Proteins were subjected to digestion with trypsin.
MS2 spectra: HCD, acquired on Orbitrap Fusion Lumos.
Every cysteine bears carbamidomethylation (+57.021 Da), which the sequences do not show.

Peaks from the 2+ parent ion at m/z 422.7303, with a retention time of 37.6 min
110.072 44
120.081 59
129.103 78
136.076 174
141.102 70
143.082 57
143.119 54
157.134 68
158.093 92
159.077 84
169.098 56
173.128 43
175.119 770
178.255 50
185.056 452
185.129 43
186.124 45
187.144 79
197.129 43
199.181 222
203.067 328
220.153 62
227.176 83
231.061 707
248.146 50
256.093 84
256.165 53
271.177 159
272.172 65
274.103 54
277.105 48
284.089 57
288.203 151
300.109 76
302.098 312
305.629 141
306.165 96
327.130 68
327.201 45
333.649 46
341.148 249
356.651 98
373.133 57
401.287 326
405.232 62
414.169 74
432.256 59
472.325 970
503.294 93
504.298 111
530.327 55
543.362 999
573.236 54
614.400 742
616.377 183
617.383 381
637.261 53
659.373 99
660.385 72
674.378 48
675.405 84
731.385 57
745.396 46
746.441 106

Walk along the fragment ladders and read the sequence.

For precursor m/z 422.7303 and charge 2+: neutral mass 843.446 Da.

y-ion series, C-terminus onward, starting at 19.018 (water plus a proton):
y1 175.119: +156.101 = R
y2 288.203: +113.084 = L/I
y3 401.287: +113.084 = L/I
y4 472.325: +71.038 = A
y5 543.362: +71.037 = A
y6 614.400: +71.038 = A
Difference between MH+ and the last y ion: 230.05 = a mass that would fit D + D

b series (read from the N-terminus; start 1.007, a proton):
b2 231.061: +230.054 = a mass that would fit D + D
b3 302.098: +71.037 = A
b4 373.133: +71.035 = A

Result: [230.054]AAALLR, incomplete where a mass is shown. L stands for leucine or isoleucine, which have the same mass.

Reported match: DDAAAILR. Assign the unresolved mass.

DD accounts for the 230.054 gap (calc. 230.054).
Its calculated mass is 843.445 Da, and the precursor gives 843.446.

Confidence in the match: high
Fragment assignments: 143.08 = internal AA; 157.13 = internal AI-CO; 158.09 = y1-NH3; 175.12 = y1; 185.13 = internal AI; 199.18 = internal IL-CO; 203.07 = a2; 227.18 = internal IL; 231.06 = b2; 256.17 = internal AAI; 271.18 = y2-NH3; 274.10 = a3; 284.09 = b3-H2O; 288.20 = y2; 302.10 = b3; 327.20 = internal AAAI; 373.13 = b4; 401.29 = y3; 472.33 = y4; 543.36 = y5; 614.40 = y6